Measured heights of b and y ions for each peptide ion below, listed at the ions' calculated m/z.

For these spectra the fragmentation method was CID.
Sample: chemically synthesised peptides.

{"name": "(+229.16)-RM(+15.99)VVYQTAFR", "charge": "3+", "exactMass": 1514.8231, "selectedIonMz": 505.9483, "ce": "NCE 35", "mz_array": [494.272, 565.787, 597.829, 671.363], "intensity_array": [999, 999, 999, 999], "ann": ["y(4)", "y(9)^2", "b(8)^2", "b(9)^2"]}

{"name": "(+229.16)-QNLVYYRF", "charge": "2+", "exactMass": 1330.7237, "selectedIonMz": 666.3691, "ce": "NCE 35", "mz_array": [322.187, 358.229, 430.737, 472.272, 485.251, 487.758, 583.830, 585.356, 648.314, 684.424, 747.382, 847.488, 860.466, 974.509, 1010.551], "intensity_array": [40, 230, 10, 180, 180, 30, 999, 400, 400, 709, 180, 809, 140, 370, 250], "ann": ["y(2)", "b(1)", "y(6)^2", "b(2)", "y(3)", "y(7)^2", "b(7)^2", "b(3)", "y(4)", "b(4)", "y(5)", "b(5)", "y(6)", "y(7)", "b(6)"]}

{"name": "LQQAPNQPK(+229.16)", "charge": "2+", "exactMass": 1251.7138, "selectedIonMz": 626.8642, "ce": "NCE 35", "mz_array": [242.150, 370.208, 376.276, 406.745, 441.246, 442.264, 473.328, 506.293, 538.298, 570.322, 601.387, 652.341, 715.430, 780.400, 812.483, 883.520, 1011.578], "intensity_array": [80, 110, 60, 110, 350, 110, 569, 290, 30, 50, 90, 30, 30, 190, 999, 220, 80], "ann": ["b(2)", "b(3)", "y(1)", "y(5)^2", "b(4)", "y(6)^2", "y(2)", "y(7)^2", "b(5)", "y(8)^2", "y(3)", "b(6)", "y(4)", "b(7)", "y(5)", "y(6)", "y(7)"]}

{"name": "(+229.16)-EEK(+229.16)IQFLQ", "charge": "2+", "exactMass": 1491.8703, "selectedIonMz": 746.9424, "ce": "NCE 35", "mz_array": [359.213, 479.802, 488.255, 503.318, 543.832, 617.366, 673.908, 845.513, 958.597, 1005.629, 1086.656, 1134.672, 1233.724, 1346.808], "intensity_array": [30, 70, 50, 20, 280, 529, 999, 30, 50, 40, 50, 30, 30, 30], "ann": ["b(1)", "b(4)^2", "b(2)", "y(6)^2", "b(5)^2", "b(6)^2", "b(7)^2", "b(3)", "b(4)", "y(6)", "b(5)", "y(7)", "b(6)", "b(7)"]}

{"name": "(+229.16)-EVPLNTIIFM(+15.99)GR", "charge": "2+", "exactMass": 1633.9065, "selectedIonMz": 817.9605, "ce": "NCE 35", "mz_array": [359.213, 376.710, 379.176, 458.281, 484.255, 526.244, 540.797, 555.334, 589.324, 638.858, 639.328, 668.418, 752.412, 853.460, 883.509, 967.503, 996.593, 1080.587, 1109.677, 1177.640, 1256.745, 1276.708, 1403.781, 1460.802], "intensity_array": [709, 140, 10, 979, 20, 50, 10, 90, 30, 10, 120, 90, 90, 50, 110, 90, 150, 50, 250, 999, 70, 240, 20, 60], "ann": ["b(1)", "y(6)^2", "y(3)", "b(2)", "y(8)^2", "y(4)", "y(9)^2", "b(3)", "y(10)^2", "y(11)^2", "y(5)", "b(4)", "y(6)", "y(7)", "b(6)", "y(8)", "b(7)", "y(9)", "b(8)", "y(10)", "b(9)", "y(11)", "b(10)", "b(11)"]}